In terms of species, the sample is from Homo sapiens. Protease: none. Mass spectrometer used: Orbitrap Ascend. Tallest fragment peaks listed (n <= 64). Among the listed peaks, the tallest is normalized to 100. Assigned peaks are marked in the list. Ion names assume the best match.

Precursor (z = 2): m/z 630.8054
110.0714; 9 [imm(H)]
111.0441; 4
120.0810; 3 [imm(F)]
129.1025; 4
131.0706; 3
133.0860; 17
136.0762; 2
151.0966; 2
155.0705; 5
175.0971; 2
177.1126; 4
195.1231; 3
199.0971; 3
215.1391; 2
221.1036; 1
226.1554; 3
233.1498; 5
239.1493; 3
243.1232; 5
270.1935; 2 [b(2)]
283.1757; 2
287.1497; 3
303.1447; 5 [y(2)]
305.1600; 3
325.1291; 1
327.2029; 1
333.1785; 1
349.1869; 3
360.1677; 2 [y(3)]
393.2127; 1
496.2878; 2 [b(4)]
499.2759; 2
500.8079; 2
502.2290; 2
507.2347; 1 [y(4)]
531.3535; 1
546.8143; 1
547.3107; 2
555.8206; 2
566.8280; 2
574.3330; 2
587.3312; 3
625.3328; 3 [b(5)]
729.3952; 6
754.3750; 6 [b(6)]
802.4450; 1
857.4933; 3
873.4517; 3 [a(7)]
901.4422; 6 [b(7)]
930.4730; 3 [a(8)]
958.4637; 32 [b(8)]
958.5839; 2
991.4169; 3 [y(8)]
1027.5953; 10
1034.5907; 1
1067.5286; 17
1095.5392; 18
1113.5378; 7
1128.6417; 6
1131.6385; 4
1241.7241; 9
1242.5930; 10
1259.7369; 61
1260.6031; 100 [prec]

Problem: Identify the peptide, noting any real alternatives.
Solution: RLPEEEFGHF
Est. probability: 99%
Close rivals: none
Another precursor seems to contribute: KPFEQVKGITL/2 at m/z 630.37, with b(2) 226.1554, y(2) 233.1498, y(5) 531.3535, b(6) 729.3952, b(7) 857.4933, b(9) 1027.5953, y(9) 1034.5907, b(10) 1128.6417, y(10) 1131.6385